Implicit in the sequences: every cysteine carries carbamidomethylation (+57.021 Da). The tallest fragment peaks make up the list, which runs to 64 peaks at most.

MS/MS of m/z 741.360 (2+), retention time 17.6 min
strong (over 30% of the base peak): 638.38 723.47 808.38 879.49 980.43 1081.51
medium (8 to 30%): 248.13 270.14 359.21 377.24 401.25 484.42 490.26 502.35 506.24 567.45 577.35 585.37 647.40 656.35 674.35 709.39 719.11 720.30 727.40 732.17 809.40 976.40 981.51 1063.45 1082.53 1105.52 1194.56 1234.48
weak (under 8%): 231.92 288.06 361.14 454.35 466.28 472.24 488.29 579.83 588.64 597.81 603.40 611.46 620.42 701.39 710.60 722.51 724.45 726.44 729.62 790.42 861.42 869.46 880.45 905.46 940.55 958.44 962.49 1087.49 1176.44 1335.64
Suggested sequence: STVITTAACAEETK
Estimated probability: 99%
Modified residues: only the fixed ones
Chemical formula: C60H104N16O25S
Monoisotopic mass: 1480.7079 Da
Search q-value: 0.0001
Protein: Uncharacterized protein (Tb04.1D20.370, Q57Y20)
Protein positions: 125-138
Measured neutral mass: 1480.705 Da
Stretches of unproven order: S1-T2, A8-C9
Ion assignments: 248.13 -> y2, 377.24 -> y3, 506.24 -> y4, 577.35 -> y5, 808.38 -> y7, 879.49 -> y8, 980.43 -> y9, 1081.51 -> y10, 1194.56 -> y11, 597.81 -> y11++, 647.40 -> y12++, 288.06 -> b3, 401.25 -> b4, 502.35 -> b5, 603.40 -> b6, 674.35 -> b7, 905.46 -> b9, 976.40 -> b10, 1105.52 -> b11, 1234.48 -> b12, 1335.64 -> b13, 359.21 -> y3-H2O, 488.29 -> y4-H2O, 720.30 -> y6-NH3, 790.42 -> y7-H2O, 861.42 -> y8-H2O, 962.49 -> y9-H2O, 1063.45 -> y10-H2O, 638.38 -> y12-H2O++, 270.14 -> b3-H2O, 484.42 -> b5-H2O, 585.37 -> b6-H2O, 656.35 -> b7-H2O, 727.40 -> b8-H2O, 958.44 -> b10-H2O, 1087.49 -> b11-H2O, 732.17 -> prec-H2O++, 809.40 -> y7 isotope, 880.45 -> y8 isotope, 981.51 -> y9 isotope, 1082.53 -> y10 isotope

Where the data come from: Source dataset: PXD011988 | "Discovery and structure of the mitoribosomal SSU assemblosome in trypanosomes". The origin of the sample is Trypanosoma brucei brucei TREU927. Sample conditions: strain: TREU927; material: affinity-purified mitoribosomal small subunit assembly intermediate. Protein cleavage by trypsin. Spectra were acquired on LTQ Orbitrap Elite. Fragment masses are of low resolution, good to about 0.5 m/z.